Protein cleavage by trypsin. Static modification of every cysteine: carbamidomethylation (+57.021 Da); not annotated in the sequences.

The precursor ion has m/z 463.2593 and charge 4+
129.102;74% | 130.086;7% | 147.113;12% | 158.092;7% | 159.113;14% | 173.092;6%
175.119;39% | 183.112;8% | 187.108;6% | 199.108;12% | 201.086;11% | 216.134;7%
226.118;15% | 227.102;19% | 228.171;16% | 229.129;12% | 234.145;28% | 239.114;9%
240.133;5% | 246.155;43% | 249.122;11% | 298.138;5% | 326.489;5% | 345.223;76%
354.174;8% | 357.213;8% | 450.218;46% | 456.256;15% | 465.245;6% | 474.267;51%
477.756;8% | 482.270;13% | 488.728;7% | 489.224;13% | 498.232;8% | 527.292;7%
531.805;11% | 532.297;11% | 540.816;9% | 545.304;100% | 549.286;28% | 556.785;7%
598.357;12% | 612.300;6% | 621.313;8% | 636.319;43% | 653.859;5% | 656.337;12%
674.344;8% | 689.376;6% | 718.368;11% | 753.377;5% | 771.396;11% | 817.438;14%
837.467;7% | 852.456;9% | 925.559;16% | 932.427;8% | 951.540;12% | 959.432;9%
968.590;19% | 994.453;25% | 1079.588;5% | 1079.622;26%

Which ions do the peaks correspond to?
{"158.092": "y1-NH3", "173.092": "EA-CO internal", "175.119": "y1", "199.108": "PE-CO internal", "201.086": "EA internal", "226.118": "PQ internal", "227.102": "PE internal", "228.171": "b2", "229.129": "y2-NH3", "246.155": "y2", "298.138": "PEA internal", "345.223": "y3", "354.174": "PQQ internal", "357.213": "b3", "456.256": "y4-H2O", "474.267": "y4", "482.270": "QKPQ internal", "527.292": "y5-H2O", "531.805": "b9-NH3^2+", "545.304": "y5", "598.357": "b5", "656.337": "y6-H2O", "674.344": "y6", "771.396": "y7", "1079.622": "b9"}

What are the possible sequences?
* VKELQKPQQPEAEVAR: 98%

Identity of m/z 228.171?
The peak at m/z 228.171 belongs to b2, i.e. the first 2 residues (VK), charge 1+.